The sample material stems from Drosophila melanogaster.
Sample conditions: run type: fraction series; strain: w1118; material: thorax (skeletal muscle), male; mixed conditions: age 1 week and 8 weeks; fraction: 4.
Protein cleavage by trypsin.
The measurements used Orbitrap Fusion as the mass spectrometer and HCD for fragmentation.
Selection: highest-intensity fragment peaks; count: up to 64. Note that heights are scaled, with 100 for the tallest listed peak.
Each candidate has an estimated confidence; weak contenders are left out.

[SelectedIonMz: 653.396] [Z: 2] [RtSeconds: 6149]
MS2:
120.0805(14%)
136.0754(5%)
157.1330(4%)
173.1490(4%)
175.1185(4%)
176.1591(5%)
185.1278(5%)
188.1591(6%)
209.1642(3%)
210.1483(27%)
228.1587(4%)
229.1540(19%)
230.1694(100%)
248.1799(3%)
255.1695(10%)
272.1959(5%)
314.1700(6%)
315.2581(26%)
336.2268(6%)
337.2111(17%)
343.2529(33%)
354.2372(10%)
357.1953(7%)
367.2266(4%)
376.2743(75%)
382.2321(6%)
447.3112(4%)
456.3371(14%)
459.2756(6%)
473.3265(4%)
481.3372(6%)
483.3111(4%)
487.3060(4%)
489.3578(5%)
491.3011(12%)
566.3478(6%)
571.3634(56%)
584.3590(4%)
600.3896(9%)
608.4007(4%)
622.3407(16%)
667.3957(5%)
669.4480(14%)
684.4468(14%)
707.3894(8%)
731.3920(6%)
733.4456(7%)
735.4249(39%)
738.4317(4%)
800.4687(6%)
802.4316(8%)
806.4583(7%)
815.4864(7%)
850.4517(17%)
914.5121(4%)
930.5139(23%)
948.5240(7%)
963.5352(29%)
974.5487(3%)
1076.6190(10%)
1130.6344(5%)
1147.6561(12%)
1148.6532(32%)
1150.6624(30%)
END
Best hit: [TMT6plex]-ILDLMDK[TMT6plex] (prob. 0.99)
Modified residues: a TMT 6/10/11-plex tag on the N-terminus and a TMT 6/10/11-plex tag on K7 | Intensity explained: 54% | Backbone bonds with an ion: 6 of 6 | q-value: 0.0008 | Source protein: ATP-dependent RNA helicase me31b (me31B, P23128) | Position in protein: 187-193 | Organism: Drosophila melanogaster | Observed mass: 1304.777 Da
Peak assignments:
* 230.1694 = intact tag
* 315.2581 = a1
* 343.2529 = b1
* 376.2743 = y1
* 456.3371 = b2
* 491.3011 = y2
* 571.3634 = b3
* 622.3407 = y3
* 684.4468 = b4
* 735.4249 = y4
* 815.4864 = b5
* 850.4517 = y5
* 930.5139 = b6
* 963.5352 = y6